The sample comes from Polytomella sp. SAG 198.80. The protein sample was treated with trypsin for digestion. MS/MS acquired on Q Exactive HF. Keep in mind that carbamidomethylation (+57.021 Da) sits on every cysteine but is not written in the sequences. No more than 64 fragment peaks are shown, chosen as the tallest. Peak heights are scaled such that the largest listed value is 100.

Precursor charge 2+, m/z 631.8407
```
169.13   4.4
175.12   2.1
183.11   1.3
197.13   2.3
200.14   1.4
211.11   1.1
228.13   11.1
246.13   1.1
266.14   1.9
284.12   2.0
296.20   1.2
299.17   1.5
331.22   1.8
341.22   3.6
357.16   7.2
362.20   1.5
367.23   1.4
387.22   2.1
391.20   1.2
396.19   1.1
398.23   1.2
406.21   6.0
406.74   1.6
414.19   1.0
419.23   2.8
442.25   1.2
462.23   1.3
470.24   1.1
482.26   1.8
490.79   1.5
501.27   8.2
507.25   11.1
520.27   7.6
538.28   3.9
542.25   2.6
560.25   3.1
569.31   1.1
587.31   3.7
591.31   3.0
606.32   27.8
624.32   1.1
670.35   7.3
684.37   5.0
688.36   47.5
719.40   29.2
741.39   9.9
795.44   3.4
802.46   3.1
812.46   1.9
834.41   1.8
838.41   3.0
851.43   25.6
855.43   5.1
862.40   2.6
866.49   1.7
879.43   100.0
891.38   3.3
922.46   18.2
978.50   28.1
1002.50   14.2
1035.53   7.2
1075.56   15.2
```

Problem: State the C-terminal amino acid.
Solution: Lysine, written K.

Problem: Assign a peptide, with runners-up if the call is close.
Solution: LNIAYPATGSQK, probability 0.99

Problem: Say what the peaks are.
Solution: y3 362.20, y4 419.23, y5 520.27, y6 591.31, y7 688.36, y8 851.43, y9 922.46, b2 228.13, b3 341.22, y7-H2O 670.35, b2-NH3 211.11, a2 200.14, internal-NIA 299.17, internal-NIAY 462.23, internal-PATGSQ 542.25
Probable co-eluting peptide: DAPVCIVTGSSR, 2+, precursor 631.31. Ions: y1 175.12, b3 284.12, y5 507.25, y6 606.32, y7 719.40, y8 879.43, y9 978.50, y10 1075.56